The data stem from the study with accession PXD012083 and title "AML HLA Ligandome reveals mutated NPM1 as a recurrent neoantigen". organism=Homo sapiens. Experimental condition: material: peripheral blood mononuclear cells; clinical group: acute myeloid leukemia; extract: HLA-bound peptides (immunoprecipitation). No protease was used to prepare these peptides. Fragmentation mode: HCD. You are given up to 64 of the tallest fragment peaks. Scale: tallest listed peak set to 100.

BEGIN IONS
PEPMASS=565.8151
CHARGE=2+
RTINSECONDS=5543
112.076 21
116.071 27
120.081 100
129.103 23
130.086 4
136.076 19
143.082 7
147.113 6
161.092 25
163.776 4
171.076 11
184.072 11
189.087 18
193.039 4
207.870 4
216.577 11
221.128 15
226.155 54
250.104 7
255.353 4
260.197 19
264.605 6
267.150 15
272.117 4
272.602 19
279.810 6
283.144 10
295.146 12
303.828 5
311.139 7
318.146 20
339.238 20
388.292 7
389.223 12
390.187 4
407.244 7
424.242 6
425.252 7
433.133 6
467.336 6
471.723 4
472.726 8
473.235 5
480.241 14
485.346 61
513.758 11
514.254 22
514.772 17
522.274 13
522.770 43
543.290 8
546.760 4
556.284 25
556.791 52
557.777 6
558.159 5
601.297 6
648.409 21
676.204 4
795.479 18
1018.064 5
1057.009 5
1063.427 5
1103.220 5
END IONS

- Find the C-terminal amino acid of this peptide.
  Lysine, written K.

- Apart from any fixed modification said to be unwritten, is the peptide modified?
  No, none.

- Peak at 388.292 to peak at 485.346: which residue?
  A gap of 97.054 fits proline (P), residue mass 97.053.

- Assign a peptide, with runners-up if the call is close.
  STFFYPKLK, secure

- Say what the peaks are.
  120.08 = F immonium, 129.10 = y1-H2O, 130.09 = y1-NH3, 136.08 = Y immonium, 147.11 = y1, 161.09 = a2, 171.08 = b2-H2O, 189.09 = b2, 260.20 = y2, 318.15 = b3-H2O, 339.24 = int. PKL, 388.29 = y3, 467.34 = y4-H2O, 485.35 = y4, 648.41 = y5, 795.48 = y6

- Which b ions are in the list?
  b2.

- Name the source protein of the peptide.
  Sentrin-specific protease 2 (SENP2, Q9HC62), residues 439 to 447.

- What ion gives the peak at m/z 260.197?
  The identity of the m/z 260.197 peak is y2: the last 2 residues (LK), charge 1+.

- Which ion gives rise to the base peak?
  Assignment for m/z 120.081: F immonium, i.e. the immonium ion of phenylalanine.